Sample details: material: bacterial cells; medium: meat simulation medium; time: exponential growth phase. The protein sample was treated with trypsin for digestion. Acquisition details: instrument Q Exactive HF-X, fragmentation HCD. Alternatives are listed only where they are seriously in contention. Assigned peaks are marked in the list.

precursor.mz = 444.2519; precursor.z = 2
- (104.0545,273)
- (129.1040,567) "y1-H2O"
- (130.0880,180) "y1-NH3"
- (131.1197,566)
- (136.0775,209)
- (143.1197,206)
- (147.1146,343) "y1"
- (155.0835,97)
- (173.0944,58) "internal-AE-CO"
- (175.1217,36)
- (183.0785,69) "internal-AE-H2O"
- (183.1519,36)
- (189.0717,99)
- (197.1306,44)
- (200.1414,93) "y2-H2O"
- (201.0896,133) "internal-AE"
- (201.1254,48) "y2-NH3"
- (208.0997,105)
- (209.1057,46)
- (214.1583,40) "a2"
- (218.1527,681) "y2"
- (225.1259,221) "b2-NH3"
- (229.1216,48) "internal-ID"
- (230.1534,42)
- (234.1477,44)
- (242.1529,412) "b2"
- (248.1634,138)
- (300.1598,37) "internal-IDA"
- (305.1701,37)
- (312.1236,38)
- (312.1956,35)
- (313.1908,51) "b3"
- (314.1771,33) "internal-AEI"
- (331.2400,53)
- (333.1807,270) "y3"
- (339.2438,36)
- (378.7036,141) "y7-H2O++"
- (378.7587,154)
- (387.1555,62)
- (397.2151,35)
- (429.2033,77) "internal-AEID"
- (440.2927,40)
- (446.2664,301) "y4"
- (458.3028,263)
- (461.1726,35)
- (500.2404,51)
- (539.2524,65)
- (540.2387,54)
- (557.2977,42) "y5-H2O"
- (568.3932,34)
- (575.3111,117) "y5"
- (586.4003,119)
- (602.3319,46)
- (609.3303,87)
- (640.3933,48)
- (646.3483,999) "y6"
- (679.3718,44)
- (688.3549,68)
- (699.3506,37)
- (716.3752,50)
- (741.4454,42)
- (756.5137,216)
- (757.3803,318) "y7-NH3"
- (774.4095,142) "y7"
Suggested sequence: LQAEIDAK (prob. 99%)
Molecular formula: C38H66N10O14
Monoisotopic mass: 886.4760 Da
Mass error: +14.9 ppm
Explained intensity: 59%
Bond coverage: 7 of 7
Neutral mass: 886.489 Da
Order not shown by the fragments: none
Apparently also in the isolation window: MGIKPITK [z=2] - b2 189.0717, y2 248.1634, y4 458.3028, y5 586.4003, b6 640.3933, b7 741.4454